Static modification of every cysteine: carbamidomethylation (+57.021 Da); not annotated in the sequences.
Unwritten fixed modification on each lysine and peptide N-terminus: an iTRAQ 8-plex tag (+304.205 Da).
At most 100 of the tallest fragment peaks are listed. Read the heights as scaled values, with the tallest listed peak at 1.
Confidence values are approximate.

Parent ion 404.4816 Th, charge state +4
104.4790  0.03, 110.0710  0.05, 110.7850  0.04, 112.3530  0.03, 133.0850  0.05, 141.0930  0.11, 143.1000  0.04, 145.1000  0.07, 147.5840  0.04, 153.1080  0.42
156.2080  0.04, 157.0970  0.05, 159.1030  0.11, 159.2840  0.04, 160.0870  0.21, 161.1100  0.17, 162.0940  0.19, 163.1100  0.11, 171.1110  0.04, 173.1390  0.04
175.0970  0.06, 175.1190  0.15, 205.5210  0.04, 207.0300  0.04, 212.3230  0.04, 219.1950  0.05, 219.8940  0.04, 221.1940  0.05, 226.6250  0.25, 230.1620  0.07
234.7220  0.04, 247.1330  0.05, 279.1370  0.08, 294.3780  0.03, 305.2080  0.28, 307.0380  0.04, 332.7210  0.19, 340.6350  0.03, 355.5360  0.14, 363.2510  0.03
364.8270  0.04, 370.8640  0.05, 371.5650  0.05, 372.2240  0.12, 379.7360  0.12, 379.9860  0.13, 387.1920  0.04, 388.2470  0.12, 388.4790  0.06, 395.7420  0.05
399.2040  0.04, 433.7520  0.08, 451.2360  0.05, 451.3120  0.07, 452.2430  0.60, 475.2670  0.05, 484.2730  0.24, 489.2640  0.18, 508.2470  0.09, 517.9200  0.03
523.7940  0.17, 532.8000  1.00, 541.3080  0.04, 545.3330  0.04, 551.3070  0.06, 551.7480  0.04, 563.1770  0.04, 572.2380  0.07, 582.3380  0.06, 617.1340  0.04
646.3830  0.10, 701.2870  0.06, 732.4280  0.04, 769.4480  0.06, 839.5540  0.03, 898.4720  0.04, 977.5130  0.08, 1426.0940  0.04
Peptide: M[+15.9949]VPTSDKGR
Certainty: high
PTMs: oxidation on M1; Matched intensity: 40%; Cleavages seen: 6 of 8; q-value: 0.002; Protein's organism: Phaeodactylum tricornutum; Measured neutral mass: 1613.897 Da; Stretches of unproven order: S5-D6, K7-G8
Explained peaks:
532.8000 → y7++
452.2430 → b1+
305.2080 → tag ion
484.2730 → y6++
332.7210 → y3++
523.7940 → y7-H2O++
175.1190 → y1+
355.5360 → y7+++
433.7520 → y5++
551.3070 → b2+
388.4790 → precursor-CH4SO++++
582.3380 → y8++
475.2670 → y6-H2O++

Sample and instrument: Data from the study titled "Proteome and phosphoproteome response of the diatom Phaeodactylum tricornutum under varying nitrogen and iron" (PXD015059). Source species: Phaeodactylum tricornutum. Conditions of this sample: material: cells. The peptides result from digestion with trypsin. Analysis was carried out on LTQ Orbitrap Velos.